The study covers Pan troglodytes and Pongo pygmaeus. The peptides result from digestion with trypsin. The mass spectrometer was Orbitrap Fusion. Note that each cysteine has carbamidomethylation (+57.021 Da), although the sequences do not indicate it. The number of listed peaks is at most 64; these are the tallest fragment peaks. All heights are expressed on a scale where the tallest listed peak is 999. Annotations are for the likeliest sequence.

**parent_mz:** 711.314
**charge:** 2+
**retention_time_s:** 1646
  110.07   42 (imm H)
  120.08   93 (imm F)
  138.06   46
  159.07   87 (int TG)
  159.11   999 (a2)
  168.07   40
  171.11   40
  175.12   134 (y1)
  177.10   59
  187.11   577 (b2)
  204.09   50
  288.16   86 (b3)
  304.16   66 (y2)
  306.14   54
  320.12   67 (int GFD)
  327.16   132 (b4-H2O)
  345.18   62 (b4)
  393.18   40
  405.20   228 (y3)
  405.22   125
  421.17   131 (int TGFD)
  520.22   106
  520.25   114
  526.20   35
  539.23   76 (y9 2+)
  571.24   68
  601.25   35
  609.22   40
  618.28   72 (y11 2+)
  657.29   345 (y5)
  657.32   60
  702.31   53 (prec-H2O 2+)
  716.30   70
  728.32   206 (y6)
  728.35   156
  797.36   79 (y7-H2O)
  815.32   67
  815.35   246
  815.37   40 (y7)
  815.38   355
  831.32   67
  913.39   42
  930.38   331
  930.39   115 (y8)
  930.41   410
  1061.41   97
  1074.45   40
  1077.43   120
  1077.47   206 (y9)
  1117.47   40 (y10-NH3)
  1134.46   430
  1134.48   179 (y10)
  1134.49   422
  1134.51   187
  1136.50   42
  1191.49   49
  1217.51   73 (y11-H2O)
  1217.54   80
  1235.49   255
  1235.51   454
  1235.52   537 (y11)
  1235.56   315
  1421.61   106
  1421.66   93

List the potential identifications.
SVTGFDSAHDTER 99%

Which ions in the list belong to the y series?
y1, y2, y3, y5, y6, y7, y8, y9, y10 and y11.

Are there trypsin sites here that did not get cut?
No site was missed.

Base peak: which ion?
Assignment for m/z 159.11: a2, i.e. the first 2 residues (SV), charge 1+, minus CO.

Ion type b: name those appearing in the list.
b2, b3 and b4.